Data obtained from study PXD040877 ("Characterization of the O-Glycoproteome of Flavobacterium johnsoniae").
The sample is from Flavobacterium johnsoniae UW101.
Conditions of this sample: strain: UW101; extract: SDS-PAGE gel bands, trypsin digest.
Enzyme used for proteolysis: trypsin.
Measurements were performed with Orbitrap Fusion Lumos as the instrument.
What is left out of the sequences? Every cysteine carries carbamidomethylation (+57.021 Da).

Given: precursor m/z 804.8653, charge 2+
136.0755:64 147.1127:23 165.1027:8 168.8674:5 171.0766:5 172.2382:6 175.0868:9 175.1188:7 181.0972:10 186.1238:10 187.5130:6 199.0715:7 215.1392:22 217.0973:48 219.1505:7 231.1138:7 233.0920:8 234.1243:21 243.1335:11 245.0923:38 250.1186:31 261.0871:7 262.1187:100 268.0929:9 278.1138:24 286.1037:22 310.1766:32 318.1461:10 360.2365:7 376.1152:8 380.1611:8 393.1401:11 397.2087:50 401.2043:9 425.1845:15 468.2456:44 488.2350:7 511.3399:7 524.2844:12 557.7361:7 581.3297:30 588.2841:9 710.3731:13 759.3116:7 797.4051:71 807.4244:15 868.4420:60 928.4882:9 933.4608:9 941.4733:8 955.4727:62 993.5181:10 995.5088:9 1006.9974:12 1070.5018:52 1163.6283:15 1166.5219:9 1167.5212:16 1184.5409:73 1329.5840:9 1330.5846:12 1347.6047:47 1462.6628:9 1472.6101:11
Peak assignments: y1 (147.1127) | y2 (310.1766) | y3 (397.2087) | y4 (468.2456) | y5 (581.3297) | y6 (710.3731) | y7 (797.4051) | y8 (868.4420) | y9 (955.4727) | y10 (1070.5018) | y11 (1184.5409) | y12 (1347.6047) | b2 (262.1187) | b3 (425.1845) | y11-NH3 (1167.5212) | y12-NH3 (1330.5846) | b2-NH3 (245.0923) | a2 (234.1243) | int(EL-CO) (215.1392) | int(EL) (243.1335) | int(NY-CO) (250.1186) | int(NY) (278.1138) | int(YND) (393.1401) | int(ASEL) (401.2043) | Y immonium (136.0755)
Sequence: FNYNDSASELASYK, secure, 99%
Modifications: none
Elemental formula: C71H101N17O26
Calculated mass: 1607.7104 Da
Explained intensity: 71%
Bonds covered: 12 of 13
Taxon: Flavobacterium johnsoniae